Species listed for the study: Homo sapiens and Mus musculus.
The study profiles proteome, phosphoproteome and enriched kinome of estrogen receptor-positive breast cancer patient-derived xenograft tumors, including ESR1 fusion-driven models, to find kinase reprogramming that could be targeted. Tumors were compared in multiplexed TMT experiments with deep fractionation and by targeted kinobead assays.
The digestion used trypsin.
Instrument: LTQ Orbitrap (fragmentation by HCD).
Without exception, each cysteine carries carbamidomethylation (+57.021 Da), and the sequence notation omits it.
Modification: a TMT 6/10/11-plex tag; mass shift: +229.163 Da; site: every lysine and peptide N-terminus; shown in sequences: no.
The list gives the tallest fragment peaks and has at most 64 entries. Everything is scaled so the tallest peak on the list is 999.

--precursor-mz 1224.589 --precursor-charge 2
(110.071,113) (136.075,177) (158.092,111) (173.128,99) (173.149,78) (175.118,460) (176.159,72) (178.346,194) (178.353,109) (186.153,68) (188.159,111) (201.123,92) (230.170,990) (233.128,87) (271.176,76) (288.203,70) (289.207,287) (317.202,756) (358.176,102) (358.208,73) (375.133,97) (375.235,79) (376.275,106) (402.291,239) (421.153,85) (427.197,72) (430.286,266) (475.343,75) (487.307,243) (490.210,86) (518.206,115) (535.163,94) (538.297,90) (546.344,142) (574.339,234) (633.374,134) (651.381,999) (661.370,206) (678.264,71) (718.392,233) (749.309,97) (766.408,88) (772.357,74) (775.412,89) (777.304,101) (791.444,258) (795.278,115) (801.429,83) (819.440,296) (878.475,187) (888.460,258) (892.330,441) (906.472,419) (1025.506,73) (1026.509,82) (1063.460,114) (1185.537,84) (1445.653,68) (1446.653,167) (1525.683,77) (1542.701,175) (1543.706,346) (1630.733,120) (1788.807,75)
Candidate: SIGSSGTSPPYCCVDLYSLR
Assignment confidence: 0.99
Runners-up: -
PTMs: only the fixed ones | Molecular formula: C102[13C]4H167N26[15N]O35S2 | Monoisotopic mass: 2447.1664 Da | Intensity explained: 76% | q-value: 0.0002 | Organism: Homo sapiens | Observed mass: 2447.163 Da
Peak annotations:
(110.071,113)[n/a] (136.075,177)[imm Y] (158.092,111)[y1-NH3] (173.128,99)[internal-SL-CO] (173.149,78)[n/a] (175.118,460)[y1] (176.159,72)[n/a] (178.346,194)[n/a] (178.353,109)[n/a] (186.153,68)[n/a] (188.159,111)[n/a] (201.123,92)[internal-SL] (230.170,990)[cleaved tag] (233.128,87)[n/a] (271.176,76)[y2-NH3] (288.203,70)[y2] (289.207,287)[a1] (317.202,756)[b1] (358.176,102)[internal-PPY] (358.208,73)[y3-NH3] (375.133,97)[internal-CVD] (375.235,79)[y3] (376.275,106)[n/a] (402.291,239)[a2] (421.153,85)[internal-PYC] (427.197,72)[n/a] (430.286,266)[b2] (475.343,75)[n/a] (487.307,243)[b3] (490.210,86)[n/a] (518.206,115)[internal-PPYC] (535.163,94)[internal-CCVD] (538.297,90)[y4] (546.344,142)[a4] (574.339,234)[b4] (633.374,134)[y5-H2O] (651.381,999)[y5] (661.370,206)[b5] (678.264,71)[n/a] (718.392,233)[b6] (749.309,97)[n/a] (766.408,88)[y6] (772.357,74)[n/a] (775.412,89)[n/a] (777.304,101)[internal-PPYCCV] (791.444,258)[a7] (795.278,115)[internal-PYCCVD] (801.429,83)[b7-H2O] (819.440,296)[b7] (878.475,187)[a8] (888.460,258)[b8-H2O] (892.330,441)[n/a] (906.472,419)[b8] (1025.506,73)[y8] (1026.509,82)[y8+i] (1063.460,114)[n/a] (1185.537,84)[y9] (1445.653,68)[y11] (1446.653,167)[n/a] (1525.683,77)[y12-NH3] (1542.701,175)[y12] (1543.706,346)[n/a] (1630.733,120)[n/a] (1788.807,75)[n/a]